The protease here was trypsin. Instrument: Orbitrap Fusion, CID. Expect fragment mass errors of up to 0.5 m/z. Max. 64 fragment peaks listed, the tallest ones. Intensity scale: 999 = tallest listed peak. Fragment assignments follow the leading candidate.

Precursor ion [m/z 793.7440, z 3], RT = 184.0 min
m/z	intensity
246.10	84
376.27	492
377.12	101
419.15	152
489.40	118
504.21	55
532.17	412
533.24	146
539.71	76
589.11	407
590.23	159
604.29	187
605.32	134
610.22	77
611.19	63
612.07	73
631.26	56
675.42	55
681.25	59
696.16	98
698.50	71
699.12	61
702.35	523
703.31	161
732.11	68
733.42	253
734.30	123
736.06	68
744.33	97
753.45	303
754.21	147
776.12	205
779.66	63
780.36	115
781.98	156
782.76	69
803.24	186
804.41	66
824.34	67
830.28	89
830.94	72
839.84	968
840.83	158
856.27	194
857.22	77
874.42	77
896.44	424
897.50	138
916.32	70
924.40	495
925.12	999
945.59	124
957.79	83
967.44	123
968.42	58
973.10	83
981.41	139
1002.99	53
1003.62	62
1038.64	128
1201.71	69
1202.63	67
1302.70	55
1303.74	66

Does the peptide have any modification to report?
Yes, the peptide carries acetylation on the N-terminus and a TMT 6/10/11-plex tag on K20.

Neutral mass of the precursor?
It comes to 2378.210 Da, via (m/z − 1.00728) × 3.

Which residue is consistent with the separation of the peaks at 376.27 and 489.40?
For a gap of 113.13, the match is leucine or isoleucine (L/I), with residue mass 113.08.

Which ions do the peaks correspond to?
376.27	y1
489.40	y2
604.29	y3
733.42	y4
896.44	y5
967.44	y6
696.16	y11(2+)
753.45	y12(2+)
839.84	y14(2+)
924.40	y16(2+)
981.41	y17(2+)
419.15	b3
532.17	b4
589.11	b5
702.35	b6
803.24	b7
874.42	b8
744.33	y12-H2O(2+)
504.21	a4
780.36	y13-NH3(2+) or y13-H2O(2+)
377.12	y1 M+1
533.24	b4 M+1
590.23	b5 M+1
703.31	b6 M+1
734.30	y4 M+1
804.41	b7 M+1
897.50	y5 M+1
968.42	y6 M+1

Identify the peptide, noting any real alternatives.
#1 (ac)-MMNLGITADPAALAAYEDLK(tmt) | 99%

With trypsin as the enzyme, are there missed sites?
None.

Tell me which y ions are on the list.
y1, y2, y3, y4, y5, y6, y11, y12, y14, y16 and y17.

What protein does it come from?
Cofilin (PAPYR_2165, A0ABQ8UTA7), residues 1 to 20.